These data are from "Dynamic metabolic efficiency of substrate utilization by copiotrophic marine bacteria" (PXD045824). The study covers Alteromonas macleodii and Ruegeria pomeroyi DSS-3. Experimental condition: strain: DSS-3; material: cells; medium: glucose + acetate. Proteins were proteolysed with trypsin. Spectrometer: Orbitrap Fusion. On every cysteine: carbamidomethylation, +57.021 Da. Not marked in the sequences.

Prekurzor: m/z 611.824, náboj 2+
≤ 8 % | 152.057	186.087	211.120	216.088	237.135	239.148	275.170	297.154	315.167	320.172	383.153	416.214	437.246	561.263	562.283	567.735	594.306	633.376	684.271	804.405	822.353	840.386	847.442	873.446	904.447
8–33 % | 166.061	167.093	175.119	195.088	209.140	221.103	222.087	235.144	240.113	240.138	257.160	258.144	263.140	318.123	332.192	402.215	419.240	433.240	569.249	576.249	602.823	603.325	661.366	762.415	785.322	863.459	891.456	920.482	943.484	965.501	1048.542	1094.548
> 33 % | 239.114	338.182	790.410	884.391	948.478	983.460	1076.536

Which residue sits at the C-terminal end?
Lysine, K.

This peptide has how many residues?
The peptide has 10 residues.

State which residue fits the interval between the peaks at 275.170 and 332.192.
Observed 57.022, residue mass 57.021, matched to glycine (G).

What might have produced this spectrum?
YVRLEETGQK
Confidence: 99%

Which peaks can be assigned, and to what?
275.170: y2 +QK
332.192: y3 +G
433.240: y4 +T
562.283: y5 +E
804.405: y7 +LE
263.140: b2 +YV
419.240: b3 +R
661.366: b5 +LE
790.410: b6 +E
891.456: b7 +T
948.478: b8 +G
1076.536: b9 +Q
257.160: y2-H2O
258.144: y2-NH3
315.167: y3-NH3
416.214: y4-NH3
943.484: y8-NH3
402.215: b3-NH3
873.446: b7-H2O
235.144: a2
633.376: a5
762.415: a6
863.459: a7
920.482: a8
1048.542: a9
602.823: precursor-H2O++
Likely co-fragmented peptide: THVVTDAYCR [z=2] - y1 175.119, b2 239.114, b3 338.182, y4 569.249, y6 785.322, y7 884.391, y8 983.460